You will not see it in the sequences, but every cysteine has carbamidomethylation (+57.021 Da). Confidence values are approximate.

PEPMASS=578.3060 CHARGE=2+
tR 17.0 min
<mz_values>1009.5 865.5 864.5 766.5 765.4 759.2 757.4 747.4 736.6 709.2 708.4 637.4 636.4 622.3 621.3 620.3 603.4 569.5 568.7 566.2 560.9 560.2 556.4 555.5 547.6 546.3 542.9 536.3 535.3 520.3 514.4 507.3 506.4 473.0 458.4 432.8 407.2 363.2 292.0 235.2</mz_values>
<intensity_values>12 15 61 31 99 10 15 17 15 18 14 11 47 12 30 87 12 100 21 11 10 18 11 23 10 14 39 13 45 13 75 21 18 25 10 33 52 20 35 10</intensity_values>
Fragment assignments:
- precursor-H2O 2+, 569.5
- y6, 765.4
- y8 2+, 514.4
- y7, 864.5
- y3, 407.2
- y5, 636.4
- y4, 535.3
- y9 2+, 542.9
- b3, 292.0
- y7 2+, 432.8
- y6 isotope, 766.5
- a4, 363.2
- y6-H2O, 747.4
- y7 isotope, 865.5
- b5, 520.3
- y4 isotope, 536.3
- b9, 1009.5
- y5 isotope, 637.4
Peptide call: AGYVETKPYK, probability 99%
Precursor error: +0.2 ppm
Matched intensity: 63%
Bonds covered: 8 of 9
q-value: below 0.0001
Protein: Manganese transport regulator (feoA, A0A0H3K6K5)
Residues: 49-58
Measured neutral mass: 1154.597 Da
Order taken from the database: P8-Y9

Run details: Species: Staphylococcus aureus subsp. aureus str. Newman. The sample: strain: Newman; material: cells; medium: chemically defined medium without methionine; treatment: methionine addition after methionine deprivation; dose: 10 mM methionine; time: 240 min after methionine addition; method: Orbitrap Elite, label-free. The proteins had been digested by trypsin. Tandem mass spectra were obtained by CID. The fragment scans are low resolution (about ±0.5 m/z).